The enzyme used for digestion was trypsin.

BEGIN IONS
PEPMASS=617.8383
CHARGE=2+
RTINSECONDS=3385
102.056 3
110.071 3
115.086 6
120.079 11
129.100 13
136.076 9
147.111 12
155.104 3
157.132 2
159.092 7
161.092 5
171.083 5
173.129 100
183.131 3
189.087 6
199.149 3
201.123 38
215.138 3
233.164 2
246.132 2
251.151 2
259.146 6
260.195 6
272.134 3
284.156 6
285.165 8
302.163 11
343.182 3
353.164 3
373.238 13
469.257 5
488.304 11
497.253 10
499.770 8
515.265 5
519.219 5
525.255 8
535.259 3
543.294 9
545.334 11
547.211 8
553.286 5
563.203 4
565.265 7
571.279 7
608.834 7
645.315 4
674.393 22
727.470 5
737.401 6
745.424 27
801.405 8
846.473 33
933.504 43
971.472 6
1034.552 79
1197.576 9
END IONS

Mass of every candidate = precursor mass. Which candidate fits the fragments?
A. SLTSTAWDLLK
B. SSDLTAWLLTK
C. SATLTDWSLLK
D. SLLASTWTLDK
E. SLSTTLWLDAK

A: SLTSTAWDLLK.

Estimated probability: 99%
Peak assignments: 147.111 is y1, 159.092 is imm(W), 161.092 is TS-CO internal, 173.129 is a2, 189.087 is TS internal, 201.123 is b2, 215.138 is LT internal, 260.195 is y2, 488.304 is y4, 608.834 is precursor-H2O++, 674.393 is y5, 745.424 is y6, 846.473 is y7, 933.504 is y8, 1034.552 is y9